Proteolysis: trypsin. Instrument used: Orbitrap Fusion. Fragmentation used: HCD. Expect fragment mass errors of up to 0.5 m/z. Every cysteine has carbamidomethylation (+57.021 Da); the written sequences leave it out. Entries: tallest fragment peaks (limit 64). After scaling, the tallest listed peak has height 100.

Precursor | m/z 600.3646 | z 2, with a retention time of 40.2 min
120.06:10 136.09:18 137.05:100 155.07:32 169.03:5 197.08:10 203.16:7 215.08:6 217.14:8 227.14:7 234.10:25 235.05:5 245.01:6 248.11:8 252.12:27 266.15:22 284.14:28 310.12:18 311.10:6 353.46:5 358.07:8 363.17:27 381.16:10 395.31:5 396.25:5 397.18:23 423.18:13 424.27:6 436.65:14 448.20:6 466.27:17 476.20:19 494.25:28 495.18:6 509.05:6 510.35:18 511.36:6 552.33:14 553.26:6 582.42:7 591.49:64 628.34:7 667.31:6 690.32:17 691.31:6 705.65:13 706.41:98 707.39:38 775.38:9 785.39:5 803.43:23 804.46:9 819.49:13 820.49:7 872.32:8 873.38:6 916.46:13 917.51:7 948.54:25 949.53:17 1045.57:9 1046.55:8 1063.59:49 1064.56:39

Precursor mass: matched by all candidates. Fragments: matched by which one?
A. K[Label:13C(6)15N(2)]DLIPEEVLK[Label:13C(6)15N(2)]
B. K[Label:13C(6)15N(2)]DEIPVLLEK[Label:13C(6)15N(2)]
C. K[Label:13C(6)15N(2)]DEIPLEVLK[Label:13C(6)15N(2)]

(B)
Matched b and y ions per candidate: 6 for A, 17 for B and 12 for C.

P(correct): 0.99
Matched peaks: 137.05 is y1-H2O; 155.07 is y1; 234.10 is b2-H2O; 252.12 is b2; 266.15 is y2-H2O; 284.14 is y2; 363.17 is b3-H2O; 381.16 is b3; 397.18 is y3; 466.27 is a4; 476.20 is b4-H2O; 494.25 is b4; 495.18 is b4 M+1; 510.35 is y4; 511.36 is y4 M+1; 591.49 is precursor-H2O 2+; 690.32 is b6; 691.31 is b6 M+1; 706.41 is y6; 707.39 is y6 M+1; 785.39 is b7-H2O; 803.43 is b7; 804.46 is b7 M+1; 819.49 is y7; 820.49 is y7 M+1; 916.46 is b8; 917.51 is b8 M+1; 948.54 is y8; 949.53 is y8 M+1; 1045.57 is b9; 1063.59 is y9; 1064.56 is y9 M+1